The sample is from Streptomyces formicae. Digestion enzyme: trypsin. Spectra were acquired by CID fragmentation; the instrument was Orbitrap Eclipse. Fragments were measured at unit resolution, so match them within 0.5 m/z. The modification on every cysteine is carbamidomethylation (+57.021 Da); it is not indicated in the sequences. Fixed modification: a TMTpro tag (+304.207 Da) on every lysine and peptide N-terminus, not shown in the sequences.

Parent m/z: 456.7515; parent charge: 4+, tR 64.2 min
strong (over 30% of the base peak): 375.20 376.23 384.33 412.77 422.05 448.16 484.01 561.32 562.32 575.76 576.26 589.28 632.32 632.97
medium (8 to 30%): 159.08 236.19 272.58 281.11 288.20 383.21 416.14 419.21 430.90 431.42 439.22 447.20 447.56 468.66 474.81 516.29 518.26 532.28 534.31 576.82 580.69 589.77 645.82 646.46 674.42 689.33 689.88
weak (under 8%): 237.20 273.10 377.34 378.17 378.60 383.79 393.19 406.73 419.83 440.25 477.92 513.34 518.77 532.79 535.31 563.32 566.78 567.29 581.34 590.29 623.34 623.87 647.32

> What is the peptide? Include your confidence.
AASLNHHDLWSLR, probability 99%

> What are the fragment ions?
- y2, 288.20
- y3, 375.20
- y4, 561.32
- y4++, 281.11
- y5, 674.42
- y8++, 532.28
- y9++, 589.28
- y10++, 645.82
- y11++, 689.33
- b2, 447.20
- b3, 534.31
- b7++, 518.26
- b8++, 575.76
- b8+++, 384.33
- b9++, 632.32
- b9+++, 422.05
- b3-H2O, 516.29
- a2, 419.21
- b10+++ or y12+++, 484.01
- W immonium, 159.08
- b3 13C, 535.31
- y4 13C, 562.32

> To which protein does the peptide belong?
Zinc-binding dehydrogenase (J4032_06810, A0ABY3WIV1), residues 39 to 51; the same sequence is also encoded elsewhere (other genes: 1).